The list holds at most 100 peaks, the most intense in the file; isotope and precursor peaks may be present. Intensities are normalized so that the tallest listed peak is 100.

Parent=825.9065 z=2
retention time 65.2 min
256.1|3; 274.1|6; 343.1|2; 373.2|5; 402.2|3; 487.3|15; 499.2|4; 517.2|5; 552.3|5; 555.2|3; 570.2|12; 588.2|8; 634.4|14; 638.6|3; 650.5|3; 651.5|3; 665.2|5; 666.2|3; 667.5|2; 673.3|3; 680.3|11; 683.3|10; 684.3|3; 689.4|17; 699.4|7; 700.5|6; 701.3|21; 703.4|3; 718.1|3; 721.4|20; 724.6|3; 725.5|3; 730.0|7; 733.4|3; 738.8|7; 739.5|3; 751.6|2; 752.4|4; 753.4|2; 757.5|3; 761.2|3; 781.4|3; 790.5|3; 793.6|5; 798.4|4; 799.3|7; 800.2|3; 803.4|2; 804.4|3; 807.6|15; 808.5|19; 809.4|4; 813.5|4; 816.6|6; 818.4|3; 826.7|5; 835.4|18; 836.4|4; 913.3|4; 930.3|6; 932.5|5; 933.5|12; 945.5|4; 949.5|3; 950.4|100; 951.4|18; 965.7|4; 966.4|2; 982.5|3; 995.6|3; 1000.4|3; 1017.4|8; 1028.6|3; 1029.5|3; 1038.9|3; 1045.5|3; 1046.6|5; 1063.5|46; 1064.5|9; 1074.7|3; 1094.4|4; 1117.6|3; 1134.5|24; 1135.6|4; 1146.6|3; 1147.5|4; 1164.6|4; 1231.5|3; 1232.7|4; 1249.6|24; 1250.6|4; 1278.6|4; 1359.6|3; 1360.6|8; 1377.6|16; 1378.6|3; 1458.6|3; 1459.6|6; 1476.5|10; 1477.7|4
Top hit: SSVQDAIDNSFNVVR, near certain, 99%
Modified residues: none | Chemical formula: C69H111N21O26 | Precursor mass error: -1.5 ppm | Share of listed intensity explained: 69% | Cleavages seen: 10 of 14 | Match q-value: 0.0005 | Observed mass: 1649.798 Da
Ion assignments: 950.4 [y_8+] | 1063.5 [y_9+] | 1134.5 [y_10+] | 1249.6 [y_11+] | 701.3 [b_7+] | 721.4 [y_6+] | 951.4 [y_8+ isotope] | 835.4 [y_7+] | 689.4 [y_12++] | 1377.6 [b_13+ or y_12+] | 487.3 [y_4+] | 634.4 [y_5+] | 933.5 [y_8-NH3+] | 570.2 [b_6-H2O+] | 680.3 [y_12-H2O++] | 683.3 [b_7-H2O+] | 1476.5 [b_14+ or y_13+] | 1064.5 [y_9+ isotope] | 1360.6 [b_13-NH3+ or y_12-NH3+] | 588.2 [b_6+] | 1017.4 [b_10+] | 799.3 [b_8-NH3+] | 517.2 [b_5+] | 932.5 [y_8-H2O+] | 373.2 [y_3+] | 1046.6 [y_9-NH3+] | 836.4 [y_7+ isotope] | 499.2 [b_5-H2O+] | 1164.6 [b_11+] | 1250.6 [y_11+ isotope] | 798.4 [b_8-H2O+] | 1135.6 [y_10+ isotope] | 913.3 [b_9-NH3+] | 1278.6 [b_12+] | 1147.5 [b_11-NH3+] | 800.2 [b_8-NH3+ isotope] | 673.3 [a_7+] | 1146.6 [b_11-H2O+] | 402.2 [b_4+] | 1000.4 [b_10-NH3+] | 1231.5 [y_11-H2O+] | 1045.5 [y_9-H2O+] | 818.4 [y_7-NH3+] | 703.4 [y_6-H2O+]

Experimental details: Protease used: trypsin. Spectra were acquired by CID fragmentation; the instrument was LTQ Orbitrap Velos. Fragment masses are of low resolution, good to about 0.5 m/z.